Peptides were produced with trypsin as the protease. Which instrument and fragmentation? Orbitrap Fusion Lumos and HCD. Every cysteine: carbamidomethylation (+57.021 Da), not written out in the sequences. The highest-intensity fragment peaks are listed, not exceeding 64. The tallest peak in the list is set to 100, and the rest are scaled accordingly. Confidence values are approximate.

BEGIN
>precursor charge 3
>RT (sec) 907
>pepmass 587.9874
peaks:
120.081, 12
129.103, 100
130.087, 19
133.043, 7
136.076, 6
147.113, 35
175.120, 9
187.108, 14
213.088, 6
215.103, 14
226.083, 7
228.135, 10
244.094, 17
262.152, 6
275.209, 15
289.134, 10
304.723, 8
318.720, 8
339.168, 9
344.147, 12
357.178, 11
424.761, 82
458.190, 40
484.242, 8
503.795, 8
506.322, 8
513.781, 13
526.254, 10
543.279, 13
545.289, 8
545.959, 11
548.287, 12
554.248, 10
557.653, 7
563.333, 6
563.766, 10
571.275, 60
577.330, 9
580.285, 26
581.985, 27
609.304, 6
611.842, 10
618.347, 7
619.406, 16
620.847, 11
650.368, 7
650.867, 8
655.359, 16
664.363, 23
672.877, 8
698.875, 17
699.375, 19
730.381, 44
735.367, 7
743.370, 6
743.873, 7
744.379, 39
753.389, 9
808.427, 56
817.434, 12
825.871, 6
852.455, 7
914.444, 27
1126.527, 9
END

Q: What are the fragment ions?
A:
y1	147.113
y2	275.209
y5	609.304
y8	914.444
y10	1126.527
y10++	563.766
b5++	318.720
b7++	424.761
b9++	503.795
b10++	577.330
b11++	620.847
b12++	664.363
b13++	744.379
b14++	808.427
y1-H2O	129.103
y1-NH3	130.087
b4-NH3	506.322
b5-NH3	619.406
b11-H2O++	611.842
b12-H2O++	655.359
b13-H2O++	735.367
prec-H2O+++	581.985
int PD	213.088
int CK	289.134
imm(F)	120.081
imm(C(cam))	133.043

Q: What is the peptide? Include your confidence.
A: RRPLLPDGTFSSCKK
Est. probability: 0.99